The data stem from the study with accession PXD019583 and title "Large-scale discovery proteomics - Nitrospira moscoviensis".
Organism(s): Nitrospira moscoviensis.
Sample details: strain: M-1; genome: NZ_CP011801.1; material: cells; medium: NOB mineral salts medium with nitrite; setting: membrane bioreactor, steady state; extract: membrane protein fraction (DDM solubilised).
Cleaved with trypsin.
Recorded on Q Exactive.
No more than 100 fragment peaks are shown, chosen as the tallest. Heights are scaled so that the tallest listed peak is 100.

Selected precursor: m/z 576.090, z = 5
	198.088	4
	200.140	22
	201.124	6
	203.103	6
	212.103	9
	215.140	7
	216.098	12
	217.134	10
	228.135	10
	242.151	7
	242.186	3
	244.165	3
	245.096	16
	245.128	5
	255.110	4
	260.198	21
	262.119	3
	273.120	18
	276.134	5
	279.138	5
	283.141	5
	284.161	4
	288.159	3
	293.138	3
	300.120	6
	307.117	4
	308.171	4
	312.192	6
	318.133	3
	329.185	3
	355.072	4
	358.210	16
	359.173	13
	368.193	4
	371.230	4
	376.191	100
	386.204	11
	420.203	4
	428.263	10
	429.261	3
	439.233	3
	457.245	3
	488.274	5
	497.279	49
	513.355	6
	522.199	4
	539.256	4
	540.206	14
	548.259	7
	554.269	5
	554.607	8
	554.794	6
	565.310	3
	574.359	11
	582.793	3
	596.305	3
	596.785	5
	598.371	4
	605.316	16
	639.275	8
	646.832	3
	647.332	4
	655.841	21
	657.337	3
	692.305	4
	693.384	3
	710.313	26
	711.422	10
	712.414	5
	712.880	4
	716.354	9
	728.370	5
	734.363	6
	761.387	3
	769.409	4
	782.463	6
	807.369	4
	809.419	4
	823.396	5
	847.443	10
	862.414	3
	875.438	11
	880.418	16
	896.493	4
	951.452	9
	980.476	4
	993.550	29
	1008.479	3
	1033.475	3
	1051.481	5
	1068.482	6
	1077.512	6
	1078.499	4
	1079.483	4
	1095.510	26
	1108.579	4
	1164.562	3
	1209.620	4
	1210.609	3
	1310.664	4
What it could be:
* SGAGLAVHTGEDPFNITTDPNAHGKEIK	possible, 50%
* SGAGIAVHTGEDPFNITTDPNAHGKEIK	possible, 50%
Leucine and isoleucine cannot be told apart here.
Fragment ions, taking the likeliest candidate:
| m/z | ion |
|---|---|
| 198.088 | b3-H2O |
| 216.098 | b3 |
| 242.151 | int. AGL |
| 242.186 | y2-H2O |
| 255.110 | b4-H2O |
| 260.198 | y2 |
| 273.120 | b4 |
| 283.141 | int. PNA |
| 300.120 | int. TTD-H2O |
| 308.171 | int. AVH |
| 318.133 | int. TTD |
| 329.185 | int. NIT |
| 358.210 | a5 |
| 359.173 | int. PFN |
| 368.193 | b5-H2O |
| 371.230 | y3-H2O |
| 386.204 | b5 |
| 420.203 | int. PNAH |
| 439.233 | b6-H2O |
| 457.245 | b6 |
| 488.274 | y9-H2O++ |
| 497.279 | y9++ |
| 539.256 | b12-H2O++ |
| 548.259 | b12++ |
| 554.794 | y10++ |
| 574.359 | y5 |
| 596.305 | y11-H2O++ |
| 596.785 | b13++ |
| 605.316 | y11++ |
| 646.832 | y12-H2O++ |
| 647.332 | y12-NH3++ |
| 655.841 | y12++ |
| 711.422 | y6 |
| 769.409 | y14++ |
| 896.493 | y8 |
| 980.476 | b11 |
| 993.550 | y9 |
| 1095.510 | b12 |
| 1108.579 | y10 |
| 1209.620 | y11 |
| 1210.609 | y22++ |
| 1310.664 | y12 |